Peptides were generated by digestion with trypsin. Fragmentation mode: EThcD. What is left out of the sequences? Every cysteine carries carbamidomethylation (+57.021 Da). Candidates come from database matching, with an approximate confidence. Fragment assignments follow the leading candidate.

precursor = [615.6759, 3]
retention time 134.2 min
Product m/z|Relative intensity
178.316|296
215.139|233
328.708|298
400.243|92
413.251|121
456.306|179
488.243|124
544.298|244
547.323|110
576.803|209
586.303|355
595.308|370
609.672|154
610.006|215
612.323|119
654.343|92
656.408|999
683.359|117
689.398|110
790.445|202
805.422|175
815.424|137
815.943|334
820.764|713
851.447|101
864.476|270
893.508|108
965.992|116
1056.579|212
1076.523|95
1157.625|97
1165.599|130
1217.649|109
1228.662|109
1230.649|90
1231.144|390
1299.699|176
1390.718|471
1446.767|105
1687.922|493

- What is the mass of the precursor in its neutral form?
  By the relation M = (m/z − 1.00728) × 3, M is 1844.006 Da.

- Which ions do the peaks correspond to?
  {"y6": 656.408, "y6(2+)": 328.708, "y16(2+)": 815.943, "y16(3+)": 544.298, "z4": 456.306, "z10": 1056.579, "z11": 1157.625, "z12": 1228.662, "z13": 1299.699, "z14": 1446.767, "z17(2+)": 864.476, "b2": 215.139, "b11": 1076.523, "c5": 547.323, "c7": 689.398, "c8": 790.445, "c14": 1390.718, "c17": 1687.922, "parent-H2O(3+)": 609.672, "parent-H2O(3+) 13C": 610.006}

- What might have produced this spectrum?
  TLPAFAATDSTLPSALLR 99%